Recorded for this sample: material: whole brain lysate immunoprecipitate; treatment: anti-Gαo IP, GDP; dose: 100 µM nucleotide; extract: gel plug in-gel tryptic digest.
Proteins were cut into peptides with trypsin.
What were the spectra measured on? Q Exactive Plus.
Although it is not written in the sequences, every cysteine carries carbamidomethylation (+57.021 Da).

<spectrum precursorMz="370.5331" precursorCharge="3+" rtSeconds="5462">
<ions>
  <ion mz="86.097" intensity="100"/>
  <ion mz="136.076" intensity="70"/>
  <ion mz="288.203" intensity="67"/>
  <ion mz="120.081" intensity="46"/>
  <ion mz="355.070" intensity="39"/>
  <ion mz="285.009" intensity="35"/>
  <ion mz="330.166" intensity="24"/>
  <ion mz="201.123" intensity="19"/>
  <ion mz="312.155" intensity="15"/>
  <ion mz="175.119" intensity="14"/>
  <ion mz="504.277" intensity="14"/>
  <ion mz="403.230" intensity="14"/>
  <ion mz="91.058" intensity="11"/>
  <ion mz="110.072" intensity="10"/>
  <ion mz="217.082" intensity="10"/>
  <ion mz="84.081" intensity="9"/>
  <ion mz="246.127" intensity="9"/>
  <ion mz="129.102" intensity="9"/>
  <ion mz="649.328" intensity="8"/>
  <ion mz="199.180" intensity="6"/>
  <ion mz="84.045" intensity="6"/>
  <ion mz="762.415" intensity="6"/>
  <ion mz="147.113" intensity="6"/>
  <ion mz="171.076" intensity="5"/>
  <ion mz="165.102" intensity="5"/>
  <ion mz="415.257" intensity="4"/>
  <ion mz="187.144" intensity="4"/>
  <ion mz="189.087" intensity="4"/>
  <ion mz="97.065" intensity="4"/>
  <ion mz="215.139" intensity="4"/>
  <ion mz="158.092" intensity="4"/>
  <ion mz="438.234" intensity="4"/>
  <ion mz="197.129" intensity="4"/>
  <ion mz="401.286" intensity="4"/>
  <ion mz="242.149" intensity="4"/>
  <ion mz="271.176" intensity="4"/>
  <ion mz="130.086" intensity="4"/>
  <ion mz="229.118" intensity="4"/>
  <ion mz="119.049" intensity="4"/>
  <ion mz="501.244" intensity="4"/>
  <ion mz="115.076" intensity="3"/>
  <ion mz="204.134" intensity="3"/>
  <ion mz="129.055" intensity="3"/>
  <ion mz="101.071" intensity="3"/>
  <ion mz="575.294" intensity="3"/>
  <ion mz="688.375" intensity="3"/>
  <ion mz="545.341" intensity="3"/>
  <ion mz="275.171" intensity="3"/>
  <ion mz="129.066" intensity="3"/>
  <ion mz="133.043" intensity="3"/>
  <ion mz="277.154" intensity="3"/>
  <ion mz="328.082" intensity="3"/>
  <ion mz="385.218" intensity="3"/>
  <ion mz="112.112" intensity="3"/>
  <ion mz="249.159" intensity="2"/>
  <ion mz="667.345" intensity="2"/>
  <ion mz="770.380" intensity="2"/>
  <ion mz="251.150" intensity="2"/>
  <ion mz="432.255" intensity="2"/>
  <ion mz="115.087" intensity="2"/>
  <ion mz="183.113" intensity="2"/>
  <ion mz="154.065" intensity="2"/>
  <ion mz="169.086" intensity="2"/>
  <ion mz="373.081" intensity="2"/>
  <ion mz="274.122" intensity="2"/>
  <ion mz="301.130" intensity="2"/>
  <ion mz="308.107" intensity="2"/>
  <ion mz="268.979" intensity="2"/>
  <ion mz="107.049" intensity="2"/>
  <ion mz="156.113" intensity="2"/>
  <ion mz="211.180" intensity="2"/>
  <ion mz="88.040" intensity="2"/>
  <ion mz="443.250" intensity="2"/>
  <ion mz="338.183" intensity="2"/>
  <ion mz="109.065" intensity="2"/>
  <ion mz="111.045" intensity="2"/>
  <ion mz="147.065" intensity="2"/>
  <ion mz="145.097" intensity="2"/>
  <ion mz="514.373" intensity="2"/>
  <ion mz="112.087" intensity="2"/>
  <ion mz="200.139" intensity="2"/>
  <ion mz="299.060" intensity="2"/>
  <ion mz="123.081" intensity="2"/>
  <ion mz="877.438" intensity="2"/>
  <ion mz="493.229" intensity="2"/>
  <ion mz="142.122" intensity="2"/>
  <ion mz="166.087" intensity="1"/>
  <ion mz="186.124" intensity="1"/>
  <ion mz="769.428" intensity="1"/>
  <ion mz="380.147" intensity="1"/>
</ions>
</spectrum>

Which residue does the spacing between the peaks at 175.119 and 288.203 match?
The gap comes to 113.084. The residue that fits is leucine or isoleucine (L/I), residue mass 113.084.

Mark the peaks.
175.119 (y1), 288.203 (y2), 403.230 (y3), 504.277 (y4), 667.345 (y5), 215.139 (b2), 330.166 (b3), 443.250 (b4), 158.092 (y1-NH3), 271.176 (y2-NH3), 385.218 (y3-H2O), 649.328 (y5-H2O), 762.415 (y6-H2O), 877.438 (y7-H2O), 197.129 (b2-H2O), 312.155 (b3-H2O), 187.144 (a2), 415.257 (a4), 189.087 (TD-CO internal), 201.123 (DL-CO internal), 217.082 (TD internal), 229.118 (DL internal), 249.159 (LY-CO internal), 277.154 (LY internal), 380.147 (YTD internal), 493.229 (TDLY internal), 86.097 (immonium L/I), 88.040 (immonium D), 112.087 (immonium R-NH3), 136.076 (immonium Y)

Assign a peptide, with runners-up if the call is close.
ITDLYTDLR - 0.99

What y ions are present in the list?
y1, y2, y3, y4 and y5.

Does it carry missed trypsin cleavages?
None present.

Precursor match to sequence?
Calculated m/z 370.5328 implies an error of +0.9 ppm.

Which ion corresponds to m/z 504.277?
You are looking at y4 at m/z 504.277, which corresponds to the last 4 residues (TDLR), charge 1+.